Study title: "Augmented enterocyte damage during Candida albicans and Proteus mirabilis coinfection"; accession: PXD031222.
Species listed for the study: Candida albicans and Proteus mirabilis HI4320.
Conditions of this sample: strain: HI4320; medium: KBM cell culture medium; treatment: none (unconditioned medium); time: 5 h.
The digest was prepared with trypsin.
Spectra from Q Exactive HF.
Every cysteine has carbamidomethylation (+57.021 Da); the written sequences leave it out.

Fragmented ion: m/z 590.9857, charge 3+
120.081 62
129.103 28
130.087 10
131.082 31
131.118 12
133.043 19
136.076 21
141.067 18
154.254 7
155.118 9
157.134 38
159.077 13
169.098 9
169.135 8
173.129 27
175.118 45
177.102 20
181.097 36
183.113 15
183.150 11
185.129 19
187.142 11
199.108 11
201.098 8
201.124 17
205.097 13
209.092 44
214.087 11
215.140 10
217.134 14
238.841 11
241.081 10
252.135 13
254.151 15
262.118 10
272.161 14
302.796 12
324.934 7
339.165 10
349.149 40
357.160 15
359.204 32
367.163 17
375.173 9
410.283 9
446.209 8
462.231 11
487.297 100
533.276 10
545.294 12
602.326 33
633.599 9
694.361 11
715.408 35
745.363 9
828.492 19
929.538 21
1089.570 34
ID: EPASIAICTLLDKPSR (very strong, 99%)
Mods: only the fixed ones
Formula: C76H131N21O25S
Theoretical neutral mass: 1769.9346 Da
Precursor error: +0.4 ppm
Intensity explained: 40%
Backbone bonds with an ion: 8 of 15
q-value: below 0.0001
Source protein: Hypoxanthine phosphoribosyltransferase (hpt, B4EU98)
Position in protein: 121-136
Species: Proteus mirabilis
Observed mass: 1769.935 Da
Order taken from the database: E1-I7, P14-S15
Peak annotations: 487.297 y4 | 175.118 y1 | 209.092 b2-H2O | 715.408 y6 | 1089.570 y9 | 602.326 y5 | 359.204 y3 | 929.538 y8 | 828.492 y7 | 133.043 imm C(cam) | 367.163 b4-H2O | 254.151 internal ASI-H2O | 272.161 internal ASI | 545.294 y9 2+ | 199.108 a2 | 446.209 internal AICT